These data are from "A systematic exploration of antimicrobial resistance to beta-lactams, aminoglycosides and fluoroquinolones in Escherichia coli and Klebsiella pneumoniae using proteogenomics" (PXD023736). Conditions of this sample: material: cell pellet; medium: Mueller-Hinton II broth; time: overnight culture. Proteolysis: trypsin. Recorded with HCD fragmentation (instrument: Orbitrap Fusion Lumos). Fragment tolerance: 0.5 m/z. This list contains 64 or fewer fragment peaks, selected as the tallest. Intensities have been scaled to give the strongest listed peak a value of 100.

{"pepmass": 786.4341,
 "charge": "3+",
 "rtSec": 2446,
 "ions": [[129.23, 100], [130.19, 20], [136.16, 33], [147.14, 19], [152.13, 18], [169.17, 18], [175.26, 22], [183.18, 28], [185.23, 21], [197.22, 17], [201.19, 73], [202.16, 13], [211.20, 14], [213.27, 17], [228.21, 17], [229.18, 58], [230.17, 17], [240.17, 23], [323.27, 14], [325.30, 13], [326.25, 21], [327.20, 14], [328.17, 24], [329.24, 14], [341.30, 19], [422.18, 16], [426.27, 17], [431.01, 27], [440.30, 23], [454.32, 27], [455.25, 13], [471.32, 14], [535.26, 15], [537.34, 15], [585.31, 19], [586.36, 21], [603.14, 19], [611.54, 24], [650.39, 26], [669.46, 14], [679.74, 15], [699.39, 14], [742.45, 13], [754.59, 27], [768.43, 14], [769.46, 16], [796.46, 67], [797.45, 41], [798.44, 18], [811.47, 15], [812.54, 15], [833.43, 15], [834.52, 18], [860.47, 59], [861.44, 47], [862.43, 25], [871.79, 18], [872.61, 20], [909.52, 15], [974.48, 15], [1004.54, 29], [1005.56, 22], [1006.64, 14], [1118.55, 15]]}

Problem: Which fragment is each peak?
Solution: y(1)-H2O+ 129.23 | y(1)+ 147.14 | b(2)-NH3+ 211.20 | b(2)+ 228.21 | b(3)-H2O+ 323.27 | b(3)+ 341.30 | b(4)+ 440.30 | y(4)+ 535.26 | y(5)+ 650.39 | b(6)+ 669.46 | y(7)+ 860.47

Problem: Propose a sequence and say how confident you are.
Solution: KVLVNDKGGNLM[+15.9949]VLPLDQM[+15.9949]LK [confident, 99%]